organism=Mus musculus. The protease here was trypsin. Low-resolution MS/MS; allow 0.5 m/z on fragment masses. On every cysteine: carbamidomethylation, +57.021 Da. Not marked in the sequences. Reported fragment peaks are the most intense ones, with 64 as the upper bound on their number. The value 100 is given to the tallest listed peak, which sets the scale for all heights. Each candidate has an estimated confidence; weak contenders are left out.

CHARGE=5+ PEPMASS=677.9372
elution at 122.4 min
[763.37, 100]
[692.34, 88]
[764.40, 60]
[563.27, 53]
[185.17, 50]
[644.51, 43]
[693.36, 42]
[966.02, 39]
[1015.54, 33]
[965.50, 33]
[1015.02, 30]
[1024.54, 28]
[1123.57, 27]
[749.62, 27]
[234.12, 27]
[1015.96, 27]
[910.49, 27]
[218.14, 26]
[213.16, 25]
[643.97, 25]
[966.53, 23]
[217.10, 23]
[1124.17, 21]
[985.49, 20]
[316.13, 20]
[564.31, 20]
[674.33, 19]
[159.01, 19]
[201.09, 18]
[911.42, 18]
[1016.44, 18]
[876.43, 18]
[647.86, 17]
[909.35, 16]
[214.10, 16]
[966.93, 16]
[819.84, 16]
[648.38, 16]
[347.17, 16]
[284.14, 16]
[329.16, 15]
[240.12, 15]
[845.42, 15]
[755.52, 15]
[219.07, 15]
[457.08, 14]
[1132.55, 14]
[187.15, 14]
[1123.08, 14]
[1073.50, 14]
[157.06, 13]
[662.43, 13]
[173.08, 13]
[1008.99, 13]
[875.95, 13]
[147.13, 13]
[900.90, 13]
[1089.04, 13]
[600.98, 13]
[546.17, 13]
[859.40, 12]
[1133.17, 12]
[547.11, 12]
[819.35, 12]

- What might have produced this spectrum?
  LVEKFLEEAKNHYQAEVFSVNFAESEEAK, 0.99

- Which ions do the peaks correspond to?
  147.13 [y1] | 185.17 [a2] | 213.16 [b2] | 218.14 [y2] | 347.17 [y3] | 563.27 [y5] | 564.31 [y5 13C] | 692.34 [y6] | 693.36 [y6 13C] | 763.37 [y7] | 764.40 [y7 13C] | 900.90 [b15++] | 910.49 [y8] | 911.42 [y8 13C] | 965.50 [b16++] | 1015.02 [b17++] | 1024.54 [y9] | 1089.04 [b18++] | 1123.08 [b19-H2O++] | 1123.57 [y10]

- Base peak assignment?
  Peak at m/z 763.37, assigned y7: the last 7 residues (AESEEAK), charge 1+.

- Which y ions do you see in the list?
  y1, y2, y3, y5, y6, y7, y8, y9 and y10.